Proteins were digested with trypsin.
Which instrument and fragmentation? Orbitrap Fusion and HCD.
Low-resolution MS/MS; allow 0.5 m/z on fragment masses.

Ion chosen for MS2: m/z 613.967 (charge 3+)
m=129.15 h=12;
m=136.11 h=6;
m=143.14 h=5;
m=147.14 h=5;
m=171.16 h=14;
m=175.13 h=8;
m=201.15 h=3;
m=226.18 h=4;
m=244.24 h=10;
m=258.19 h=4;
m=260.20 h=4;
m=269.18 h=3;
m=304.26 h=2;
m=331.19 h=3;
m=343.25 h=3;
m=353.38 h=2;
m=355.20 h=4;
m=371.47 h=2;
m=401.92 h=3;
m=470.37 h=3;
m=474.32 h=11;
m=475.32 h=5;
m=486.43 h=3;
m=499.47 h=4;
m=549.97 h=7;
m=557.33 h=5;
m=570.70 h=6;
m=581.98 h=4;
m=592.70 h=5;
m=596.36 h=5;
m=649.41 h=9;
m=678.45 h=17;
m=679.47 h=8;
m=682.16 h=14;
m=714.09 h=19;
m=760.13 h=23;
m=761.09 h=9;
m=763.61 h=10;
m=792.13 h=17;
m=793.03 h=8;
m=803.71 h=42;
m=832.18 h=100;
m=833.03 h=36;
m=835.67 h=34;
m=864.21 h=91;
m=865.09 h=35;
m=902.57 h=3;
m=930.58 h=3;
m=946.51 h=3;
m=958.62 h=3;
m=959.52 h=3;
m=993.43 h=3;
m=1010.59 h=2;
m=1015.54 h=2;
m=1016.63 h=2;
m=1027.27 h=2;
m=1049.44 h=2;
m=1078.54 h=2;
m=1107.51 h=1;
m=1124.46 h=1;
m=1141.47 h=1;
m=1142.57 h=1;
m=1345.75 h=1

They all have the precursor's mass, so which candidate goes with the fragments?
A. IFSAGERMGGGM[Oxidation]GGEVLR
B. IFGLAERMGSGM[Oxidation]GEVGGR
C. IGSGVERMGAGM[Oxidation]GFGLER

Candidate C. Matches (b and y ions) = 7 for A, 4 for B and 18 for C.

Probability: 99%
Fragment matches:
143.14  a2
171.16  b2
175.13  y1
258.19  b3
304.26  y2
474.32  y4
499.47  b11-H2O++
581.98  b12++
649.41  y12++
678.45  y6
679.47  y6 M+1
714.09  y13++
760.13  b16-H2O++
763.61  y14++
792.13  y15++
835.67  y16++
864.21  y17++
958.62  b10
1010.59  y10
1015.54  b11
1016.63  b11 M+1
1141.47  y11